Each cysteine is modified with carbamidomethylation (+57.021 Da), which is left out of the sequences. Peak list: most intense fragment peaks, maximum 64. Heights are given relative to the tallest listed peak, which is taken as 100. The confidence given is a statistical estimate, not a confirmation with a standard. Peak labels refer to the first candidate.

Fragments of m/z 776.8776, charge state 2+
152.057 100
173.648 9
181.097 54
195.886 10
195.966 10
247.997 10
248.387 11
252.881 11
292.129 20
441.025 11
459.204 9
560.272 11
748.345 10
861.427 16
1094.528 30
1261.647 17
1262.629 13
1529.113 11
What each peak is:
748.35	y(6)
861.43	y(7)
1261.65	y(11)
292.13	b(2)
Best match: YQTGELLTEDQQK 90%
Elemental formula: C66H105N17O26 | Calculated mass: 1551.7417 Da | Mass error: -0.7 ppm | Backbone bonds with an ion: 3 of 12 | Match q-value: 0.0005 | Neutral mass: 1551.741 Da

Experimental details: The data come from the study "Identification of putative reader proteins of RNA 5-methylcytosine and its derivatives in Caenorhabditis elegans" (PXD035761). The sample under study is from Caenorhabditis elegans. Sample details: material: whole worm lysate, RNA bait pulldown; time: gravid adult; medium: NGM plates with E. coli HB101. Proteins were cut into peptides with trypsin. Measurements were performed with Q Exactive as the instrument. Peaks come from MaxQuant's processed lists, in which most multiply charged fragments are given as 1+.